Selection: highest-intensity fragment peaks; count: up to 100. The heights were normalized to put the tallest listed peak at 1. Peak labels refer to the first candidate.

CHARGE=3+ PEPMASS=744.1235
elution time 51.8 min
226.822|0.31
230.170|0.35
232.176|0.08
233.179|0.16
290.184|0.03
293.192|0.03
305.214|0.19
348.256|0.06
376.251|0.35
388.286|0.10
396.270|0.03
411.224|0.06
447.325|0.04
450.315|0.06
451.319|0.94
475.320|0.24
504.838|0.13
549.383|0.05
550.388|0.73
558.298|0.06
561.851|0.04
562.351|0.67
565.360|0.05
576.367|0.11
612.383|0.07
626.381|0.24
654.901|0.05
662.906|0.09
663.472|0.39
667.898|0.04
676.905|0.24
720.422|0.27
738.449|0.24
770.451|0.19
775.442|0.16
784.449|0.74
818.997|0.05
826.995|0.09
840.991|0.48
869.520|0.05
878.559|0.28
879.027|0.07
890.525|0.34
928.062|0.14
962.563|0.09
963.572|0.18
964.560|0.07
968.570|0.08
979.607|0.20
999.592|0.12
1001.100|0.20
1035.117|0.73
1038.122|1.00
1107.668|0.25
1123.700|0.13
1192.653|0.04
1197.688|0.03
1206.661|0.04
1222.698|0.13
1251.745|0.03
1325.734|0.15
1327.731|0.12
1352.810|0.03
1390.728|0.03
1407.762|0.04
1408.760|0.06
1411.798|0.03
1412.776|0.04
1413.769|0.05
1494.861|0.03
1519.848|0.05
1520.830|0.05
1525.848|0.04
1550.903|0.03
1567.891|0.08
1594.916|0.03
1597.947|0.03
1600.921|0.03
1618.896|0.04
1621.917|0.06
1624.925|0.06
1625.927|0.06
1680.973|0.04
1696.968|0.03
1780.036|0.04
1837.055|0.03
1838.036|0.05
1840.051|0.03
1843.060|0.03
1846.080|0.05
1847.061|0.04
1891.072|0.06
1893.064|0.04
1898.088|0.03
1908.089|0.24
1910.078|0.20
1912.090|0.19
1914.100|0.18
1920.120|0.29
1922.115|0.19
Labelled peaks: 451.319 y(1), 784.449 b(9)^2, 550.388 y(2), 562.351 b(5)^2, 840.991 b(10)^2, 663.472 y(3), 376.251 b(1), 890.525 b(11)^2, 878.559 y(5), 720.422 b(8)^2, 1107.668 y(7), 626.381 b(6)^2, 676.905 b(7)^2, 475.320 b(2), 738.449 p-17^3, 979.607 y(6), 305.214 cleaved tag, 775.442 b(9)-18^2, 928.062 y(11)^2, 504.838 b(4)^2, 1222.698 y(8), 1123.700 b(5), 576.367 b(3), 1567.891 b(9), 348.256 a(1), 818.997 y(9)-18^2, 869.520 y(10)-18^2, 1780.036 b(11), 447.325 a(2), 667.898 b(7)-18^2, 1680.973 b(10), 1352.810 b(7), 396.270 y(4)^2, 1251.745 b(6)
Call: (tmtpro)-AVTK(tmtpro)DQTSQIVK(tmtpro)
Conf.: 99%
Precursor mass error: -1.2 ppm
Share of listed intensity explained: 53%
Backbone bonds with an ion: 11 of 11
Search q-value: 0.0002
Taxon: Bdellovibrio bacteriovorus
Measured neutral mass: 2229.349 Da
Order not fixed by the main ion series: none

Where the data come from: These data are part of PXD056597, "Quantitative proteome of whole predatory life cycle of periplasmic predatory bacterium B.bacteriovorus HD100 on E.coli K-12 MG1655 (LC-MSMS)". The sample was taken from Bdellovibrio bacteriovorus HD100. Recorded for this sample: strain: HD100 and K-12 MG1655; material: cell pellet; genotype: wild type; medium: Ca/HEPES buffer. Proteins were subjected to digestion with trypsin. MS used: Orbitrap Fusion Lumos.